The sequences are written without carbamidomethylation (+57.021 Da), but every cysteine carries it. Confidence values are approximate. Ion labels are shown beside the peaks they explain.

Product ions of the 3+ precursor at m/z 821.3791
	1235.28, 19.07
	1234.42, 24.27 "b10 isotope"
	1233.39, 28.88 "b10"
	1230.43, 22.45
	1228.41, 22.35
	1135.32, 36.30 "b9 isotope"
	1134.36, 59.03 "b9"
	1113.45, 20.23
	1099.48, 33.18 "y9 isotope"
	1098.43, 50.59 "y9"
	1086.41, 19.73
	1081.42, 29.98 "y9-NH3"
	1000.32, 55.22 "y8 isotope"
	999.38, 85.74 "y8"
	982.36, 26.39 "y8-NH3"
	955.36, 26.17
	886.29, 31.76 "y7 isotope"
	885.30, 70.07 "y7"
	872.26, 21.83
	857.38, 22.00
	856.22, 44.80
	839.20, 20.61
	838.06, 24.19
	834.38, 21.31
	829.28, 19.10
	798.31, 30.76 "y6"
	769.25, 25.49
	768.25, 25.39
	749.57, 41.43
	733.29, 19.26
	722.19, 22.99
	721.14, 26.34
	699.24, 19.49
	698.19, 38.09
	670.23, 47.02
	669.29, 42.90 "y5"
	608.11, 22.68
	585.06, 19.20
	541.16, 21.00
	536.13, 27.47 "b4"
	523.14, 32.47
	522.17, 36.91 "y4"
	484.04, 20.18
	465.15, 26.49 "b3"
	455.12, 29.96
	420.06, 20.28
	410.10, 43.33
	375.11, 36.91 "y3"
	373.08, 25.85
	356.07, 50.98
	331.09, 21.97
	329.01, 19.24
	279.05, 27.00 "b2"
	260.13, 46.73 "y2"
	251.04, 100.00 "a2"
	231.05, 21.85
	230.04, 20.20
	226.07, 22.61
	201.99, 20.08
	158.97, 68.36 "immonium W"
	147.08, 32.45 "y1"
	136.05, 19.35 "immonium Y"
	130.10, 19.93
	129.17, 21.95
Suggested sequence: DYWADKPEEVMVNSEFFDLK - confident
PTMs: none
Precursor error: +0.3 ppm
Bond coverage: 14 of 19
Protein match: VWFA domain-containing protein (Tery_3508, Q10YS6)
Position in protein: 69-88
Organism: Trichodesmium erythraeum
Precursor neutral mass: 2461.115 Da
Residues whose order the peaks leave open: D1-Y2, D5-E9

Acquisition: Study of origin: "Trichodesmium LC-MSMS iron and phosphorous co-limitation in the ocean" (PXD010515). Sample organism: Trichodesmium erythraeum IMS101. Proteins extracted, embedded in polyacrylamide tube gel, reduced, alkylated, trypsin digested, peptides extracted; label-free LC-MS/MS on Orbitrap Fusion. Sample details: strain: IMS101. The proteins were cleaved with trypsin. The instrument used was Orbitrap Fusion. Fragment tolerance: 0.5 m/z.